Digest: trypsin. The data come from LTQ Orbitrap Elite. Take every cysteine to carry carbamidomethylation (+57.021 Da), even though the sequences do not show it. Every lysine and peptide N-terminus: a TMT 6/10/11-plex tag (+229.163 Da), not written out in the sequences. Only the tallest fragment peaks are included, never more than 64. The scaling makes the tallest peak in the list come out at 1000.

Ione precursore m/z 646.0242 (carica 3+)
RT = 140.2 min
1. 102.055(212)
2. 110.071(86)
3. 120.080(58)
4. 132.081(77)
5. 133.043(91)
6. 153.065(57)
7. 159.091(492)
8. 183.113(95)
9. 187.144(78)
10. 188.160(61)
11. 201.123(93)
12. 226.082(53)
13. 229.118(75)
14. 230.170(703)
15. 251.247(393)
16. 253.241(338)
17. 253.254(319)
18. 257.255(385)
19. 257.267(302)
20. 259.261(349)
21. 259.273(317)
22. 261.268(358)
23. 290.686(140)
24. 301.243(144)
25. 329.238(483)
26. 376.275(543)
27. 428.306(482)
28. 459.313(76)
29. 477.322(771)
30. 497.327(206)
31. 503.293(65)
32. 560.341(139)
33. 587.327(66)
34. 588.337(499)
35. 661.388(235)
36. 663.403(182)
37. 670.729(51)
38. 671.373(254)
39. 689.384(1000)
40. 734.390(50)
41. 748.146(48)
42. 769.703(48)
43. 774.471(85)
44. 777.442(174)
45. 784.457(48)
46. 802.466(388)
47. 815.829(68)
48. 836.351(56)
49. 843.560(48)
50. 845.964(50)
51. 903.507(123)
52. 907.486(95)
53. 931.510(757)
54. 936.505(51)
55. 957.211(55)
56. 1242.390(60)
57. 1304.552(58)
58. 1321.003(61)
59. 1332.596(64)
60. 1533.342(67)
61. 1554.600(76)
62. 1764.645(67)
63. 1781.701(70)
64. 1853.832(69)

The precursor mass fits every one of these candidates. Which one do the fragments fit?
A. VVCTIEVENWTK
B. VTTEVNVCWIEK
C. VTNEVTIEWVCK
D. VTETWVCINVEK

A.

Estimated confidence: near certain
Peak identities:
102.055	imm. E
133.043	imm. C(cam)
159.091	imm. W
201.123	internal-EV-CO
229.118	internal-EV
230.170	cleaved tag
301.243	a1
329.238	b1
376.275	y1
428.306	b2
459.313	y2-H2O
477.322	y2
560.341	a3
588.337	b3
661.388	a4
663.403	y3
671.373	b4-H2O
689.384	b4
774.471	a5
777.442	y4
784.457	b5-H2O
802.466	b5
931.510	b6